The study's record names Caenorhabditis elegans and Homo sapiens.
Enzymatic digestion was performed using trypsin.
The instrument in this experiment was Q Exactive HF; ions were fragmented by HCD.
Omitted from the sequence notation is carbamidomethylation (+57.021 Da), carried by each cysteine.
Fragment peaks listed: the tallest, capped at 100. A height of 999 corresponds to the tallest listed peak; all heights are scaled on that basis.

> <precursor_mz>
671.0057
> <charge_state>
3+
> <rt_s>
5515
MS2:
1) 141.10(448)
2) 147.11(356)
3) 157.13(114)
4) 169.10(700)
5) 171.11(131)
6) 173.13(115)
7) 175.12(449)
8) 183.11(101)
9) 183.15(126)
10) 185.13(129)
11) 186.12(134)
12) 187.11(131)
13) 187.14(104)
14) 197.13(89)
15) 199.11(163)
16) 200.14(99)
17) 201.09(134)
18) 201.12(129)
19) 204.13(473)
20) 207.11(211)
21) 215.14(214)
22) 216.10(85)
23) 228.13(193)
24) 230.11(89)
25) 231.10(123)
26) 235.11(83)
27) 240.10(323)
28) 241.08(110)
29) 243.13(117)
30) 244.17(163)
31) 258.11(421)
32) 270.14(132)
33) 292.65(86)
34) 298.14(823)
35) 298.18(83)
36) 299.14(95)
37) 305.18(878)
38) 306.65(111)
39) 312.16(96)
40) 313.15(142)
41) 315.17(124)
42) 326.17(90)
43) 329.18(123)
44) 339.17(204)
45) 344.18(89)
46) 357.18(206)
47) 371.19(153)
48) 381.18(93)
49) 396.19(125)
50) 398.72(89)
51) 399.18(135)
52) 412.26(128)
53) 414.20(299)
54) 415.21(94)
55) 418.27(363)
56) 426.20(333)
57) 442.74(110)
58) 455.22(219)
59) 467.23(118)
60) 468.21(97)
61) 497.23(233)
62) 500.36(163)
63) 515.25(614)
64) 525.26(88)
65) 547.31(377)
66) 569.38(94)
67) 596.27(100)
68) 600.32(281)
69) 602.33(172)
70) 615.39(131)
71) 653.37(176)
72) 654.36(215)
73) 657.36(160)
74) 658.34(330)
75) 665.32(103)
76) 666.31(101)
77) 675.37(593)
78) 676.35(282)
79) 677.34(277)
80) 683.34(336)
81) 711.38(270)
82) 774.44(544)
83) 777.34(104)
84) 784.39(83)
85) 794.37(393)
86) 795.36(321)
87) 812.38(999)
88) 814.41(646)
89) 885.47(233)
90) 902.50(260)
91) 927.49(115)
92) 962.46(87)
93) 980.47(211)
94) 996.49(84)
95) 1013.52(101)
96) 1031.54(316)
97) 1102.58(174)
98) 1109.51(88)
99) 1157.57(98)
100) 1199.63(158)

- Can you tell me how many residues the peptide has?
  19 residues in total.

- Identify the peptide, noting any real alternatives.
  TPTNTPAEPAEQVQEITGK
Estimated probability: 98%
Other possibilities: none close

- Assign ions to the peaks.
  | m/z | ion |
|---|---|
| 141.10 | int. PA-CO |
| 147.11 | y1 |
| 169.10 | int. PA |
| 171.11 | a2 |
| 186.12 | y2-H2O |
| 187.11 | y2-NH3 |
| 187.14 | int. IT-CO |
| 197.13 | int. IT-H2O |
| 199.11 | b2 |
| 200.14 | int. QV-CO |
| 201.09 | int. AE |
| 201.12 | y4-NH3(2+) |
| 204.13 | y2 |
| 215.14 | int. IT |
| 216.10 | int. TN |
| 228.13 | int. QV |
| 230.11 | int. EQ-CO |
| 240.10 | int. EQ-H2O |
| 243.13 | int. EI |
| 258.11 | int. EQ |
| 270.14 | int. TPA |
| 298.14 | int. PAE |
| 305.18 | y3 |
| 313.15 | int. PTN |
| 326.17 | int. EIT-H2O |
| 329.18 | y6-H2O(2+) |
| 339.17 | int. EQV-H2O |
| 344.18 | int. EIT |
| 357.18 | int. EQV |
| 371.19 | int. QEI |
| 396.19 | b4-H2O |
| 414.20 | b4 |
| 418.27 | y4 |
| 426.20 | int. PAEQ |
| 442.74 | y8-H2O(2+) |
| 497.23 | b5-H2O |
| 515.25 | b5 |
| 525.26 | int. PAEQV |
| 547.31 | y5 |
| 600.32 | y11(2+) |
| 657.36 | y6-H2O |
| 658.34 | y6-NH3 |
| 666.31 | b7-NH3 |
| 675.37 | y6 |
| 683.34 | b7 |
| 774.44 | y7 |
| 784.39 | a8 |
| 794.37 | b8-H2O |
| 795.36 | b8-NH3 |
| 812.38 | b8 |
| 885.47 | y8-NH3 |
| 902.50 | y8 |
| 962.46 | b10-H2O |
| 980.47 | b10 |
| 1013.52 | y9-H2O |
| 1031.54 | y9 |
| 1102.58 | y10 |
| 1109.51 | b11 |
| 1199.63 | y11 |

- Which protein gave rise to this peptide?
  Nucleolar protein 16 (CELE_F49E2.5, A0A4V0IKJ7, Caenorhabditis elegans), residues 196 to 214.

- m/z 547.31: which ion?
  At m/z 547.31: y5, corresponding to the last 5 residues (EITGK), charge 1+.

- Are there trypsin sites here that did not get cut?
  No.